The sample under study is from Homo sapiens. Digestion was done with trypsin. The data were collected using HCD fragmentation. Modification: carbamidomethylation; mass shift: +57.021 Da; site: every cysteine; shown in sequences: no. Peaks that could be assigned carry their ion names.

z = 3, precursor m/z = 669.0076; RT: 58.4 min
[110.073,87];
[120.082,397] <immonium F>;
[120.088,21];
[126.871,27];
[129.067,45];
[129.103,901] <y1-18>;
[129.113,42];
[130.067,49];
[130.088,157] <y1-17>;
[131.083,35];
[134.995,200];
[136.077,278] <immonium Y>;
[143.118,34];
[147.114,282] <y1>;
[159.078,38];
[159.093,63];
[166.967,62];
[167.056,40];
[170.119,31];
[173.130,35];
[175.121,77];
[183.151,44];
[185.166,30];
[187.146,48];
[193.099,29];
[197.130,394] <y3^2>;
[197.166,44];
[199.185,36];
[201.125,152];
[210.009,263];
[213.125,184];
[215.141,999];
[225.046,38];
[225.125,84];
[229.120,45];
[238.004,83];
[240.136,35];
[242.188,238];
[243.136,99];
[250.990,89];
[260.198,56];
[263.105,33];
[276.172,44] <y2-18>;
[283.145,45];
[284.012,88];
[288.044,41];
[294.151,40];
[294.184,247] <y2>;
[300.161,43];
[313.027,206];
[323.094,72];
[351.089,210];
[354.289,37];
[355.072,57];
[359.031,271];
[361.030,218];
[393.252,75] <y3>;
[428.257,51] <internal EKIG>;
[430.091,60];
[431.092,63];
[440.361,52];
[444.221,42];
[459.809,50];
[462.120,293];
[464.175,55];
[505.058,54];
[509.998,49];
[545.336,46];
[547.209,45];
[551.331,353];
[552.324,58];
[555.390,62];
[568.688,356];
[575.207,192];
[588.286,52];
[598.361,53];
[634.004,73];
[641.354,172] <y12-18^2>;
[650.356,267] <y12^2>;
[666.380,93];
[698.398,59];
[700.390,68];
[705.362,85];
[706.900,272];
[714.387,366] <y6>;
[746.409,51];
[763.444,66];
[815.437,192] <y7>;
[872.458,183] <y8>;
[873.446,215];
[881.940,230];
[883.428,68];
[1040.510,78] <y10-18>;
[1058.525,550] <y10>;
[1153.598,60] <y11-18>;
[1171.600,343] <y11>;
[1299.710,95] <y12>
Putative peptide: (carb)-YEKLEKIGEGTYGTVFK (confidence 0.90)
Mods: carbamylation on the N-terminus; Molecular formula: C92H141N21O29; Monoisotopic mass: 2004.0204 Da; Matched intensity: 39%; Cleavages seen: 9 of 16; Organism: Homo sapiens; Order not fixed by the main ion series: Y1-E5, G8-E9, Y12-T14